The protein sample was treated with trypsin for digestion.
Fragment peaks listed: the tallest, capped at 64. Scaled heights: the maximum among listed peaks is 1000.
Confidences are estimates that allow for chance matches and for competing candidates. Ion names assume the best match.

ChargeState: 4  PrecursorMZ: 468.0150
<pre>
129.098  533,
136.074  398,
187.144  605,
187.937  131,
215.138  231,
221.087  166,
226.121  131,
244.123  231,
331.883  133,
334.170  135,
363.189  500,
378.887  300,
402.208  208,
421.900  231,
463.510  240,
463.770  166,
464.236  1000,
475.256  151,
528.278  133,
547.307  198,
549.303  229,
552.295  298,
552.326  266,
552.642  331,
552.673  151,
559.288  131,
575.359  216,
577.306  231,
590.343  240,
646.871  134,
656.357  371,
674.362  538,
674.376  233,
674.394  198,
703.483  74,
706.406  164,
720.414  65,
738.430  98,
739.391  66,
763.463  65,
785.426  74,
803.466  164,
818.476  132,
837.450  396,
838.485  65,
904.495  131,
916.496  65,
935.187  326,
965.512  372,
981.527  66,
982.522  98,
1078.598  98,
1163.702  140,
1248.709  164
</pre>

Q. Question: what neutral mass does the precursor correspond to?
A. Evaluating 4 × (m/z − 1.00728) gives 1868.031 Da.

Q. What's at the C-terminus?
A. K (lysine).

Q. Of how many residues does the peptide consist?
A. Residues: 16.

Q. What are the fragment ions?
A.
363.19  y3 +SEK
464.24  y4 +T
674.38  y6 +PL
837.45  y7 +Y
965.51  y8 +K
1078.60  y9 +I
1248.71  y11 +GI
706.41  y12++ +Y
215.14  b2 +TL
646.87  b11++
656.36  y6-H2O
187.14  a2
463.51  precursor-H2O++++
475.26  int. YPLT
136.07  Y immonium

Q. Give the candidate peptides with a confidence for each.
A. TLDKYGIIKYPLTSEK (secure)

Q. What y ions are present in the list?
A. y3, y4, y6, y7, y8, y9, y11 and y12.